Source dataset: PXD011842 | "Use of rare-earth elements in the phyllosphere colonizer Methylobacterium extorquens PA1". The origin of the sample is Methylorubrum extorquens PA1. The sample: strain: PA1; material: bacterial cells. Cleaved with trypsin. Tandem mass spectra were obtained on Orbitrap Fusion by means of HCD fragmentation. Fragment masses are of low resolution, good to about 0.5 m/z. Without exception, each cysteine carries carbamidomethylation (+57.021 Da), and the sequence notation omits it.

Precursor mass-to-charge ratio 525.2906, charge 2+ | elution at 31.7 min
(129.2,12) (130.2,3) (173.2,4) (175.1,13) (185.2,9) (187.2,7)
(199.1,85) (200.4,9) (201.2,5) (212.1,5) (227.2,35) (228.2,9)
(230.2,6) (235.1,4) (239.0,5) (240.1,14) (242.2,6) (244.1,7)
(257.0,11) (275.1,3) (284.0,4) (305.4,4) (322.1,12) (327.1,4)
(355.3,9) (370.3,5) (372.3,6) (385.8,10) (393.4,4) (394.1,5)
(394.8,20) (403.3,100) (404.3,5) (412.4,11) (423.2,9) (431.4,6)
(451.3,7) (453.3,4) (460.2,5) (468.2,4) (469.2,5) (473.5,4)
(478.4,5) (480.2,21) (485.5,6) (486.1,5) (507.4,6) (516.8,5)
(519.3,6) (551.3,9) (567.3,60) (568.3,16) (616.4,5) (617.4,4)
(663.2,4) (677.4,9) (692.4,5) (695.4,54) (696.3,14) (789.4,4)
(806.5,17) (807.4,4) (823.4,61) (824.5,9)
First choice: LLQQSGTFR
Match probability: 0.99
Close rivals: none found
PTMs: none
Elemental formula: C46H76N14O14
Monoisotopic mass: 1048.5665 Da
Precursor mass error: +0.1 ppm
Bond coverage: 7 of 8
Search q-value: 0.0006
Protein match: Large ribosomal subunit assembly factor BipA (typA, A0A1S1P7R4)
Position in protein: 23-31
Order not fixed by the main ion series: none
Peak labels: y1+ at 175.1 | y2+ at 322.1 | y3+ at 423.2 | y4+ at 480.2 | y5+ at 567.3 | y6+ at 695.4 | y7+ at 823.4 | y7++ at 412.4 | b2+ at 227.2 | b3+ at 355.3 | y6-H2O+ at 677.4 | y7-H2O++ at 403.3 | a2+ at 199.1 | a3+ at 327.1 | y5+ isotope at 568.3 | y6+ isotope at 696.3 | y7+ isotope at 824.5